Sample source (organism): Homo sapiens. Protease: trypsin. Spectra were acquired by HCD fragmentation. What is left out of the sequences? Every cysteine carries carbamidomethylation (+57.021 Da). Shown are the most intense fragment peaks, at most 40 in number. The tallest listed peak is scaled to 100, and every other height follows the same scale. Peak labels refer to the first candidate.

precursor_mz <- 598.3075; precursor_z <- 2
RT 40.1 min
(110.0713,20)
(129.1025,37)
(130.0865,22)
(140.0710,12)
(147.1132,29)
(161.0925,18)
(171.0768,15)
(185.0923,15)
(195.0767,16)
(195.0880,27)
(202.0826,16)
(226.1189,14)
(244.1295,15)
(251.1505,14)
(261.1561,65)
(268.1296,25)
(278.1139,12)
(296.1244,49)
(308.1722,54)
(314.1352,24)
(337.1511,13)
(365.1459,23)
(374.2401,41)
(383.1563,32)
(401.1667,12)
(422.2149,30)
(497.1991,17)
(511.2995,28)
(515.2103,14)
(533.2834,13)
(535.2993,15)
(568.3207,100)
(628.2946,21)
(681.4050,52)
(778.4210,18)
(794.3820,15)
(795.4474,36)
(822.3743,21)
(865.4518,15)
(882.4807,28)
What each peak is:
147.11,y1 +K
261.16,y2 +N
374.24,y3 +L
511.30,y4 +H
568.32,y5 +G
681.41,y6 +L
795.45,y7 +N
882.48,y8 +S
314.14,b3 +(pyro)-QTT
401.17,b4 +S
515.21,b5 +N
628.29,b6 +L
822.37,b8 +GH
129.10,y1-H2O
130.09,y1-NH3
244.13,y2-NH3
778.42,y7-NH3
865.45,y8-NH3
195.08,b2-H2O
296.12,b3-H2O
383.16,b4-H2O
497.20,b5-H2O
185.09,a2
794.38,a8
195.09,internal-GH
202.08,internal-SN
251.15,internal-HL
308.17,internal-LGH
422.21,internal-NLGH
110.07,H immonium
Assignment: (pyro)-QTTSNLGHLNK
Conf.: firm
Lower-ranked matches: n/a
Formula: C50H82N16O18
Intensity explained: 85%
Source protein: 26S proteasome non-ATPase regulatory subunit 14 (PSMD14, O00487)
Position in protein: 176-186
Protein's organism: Homo sapiens
Measured neutral mass: 1194.600 Da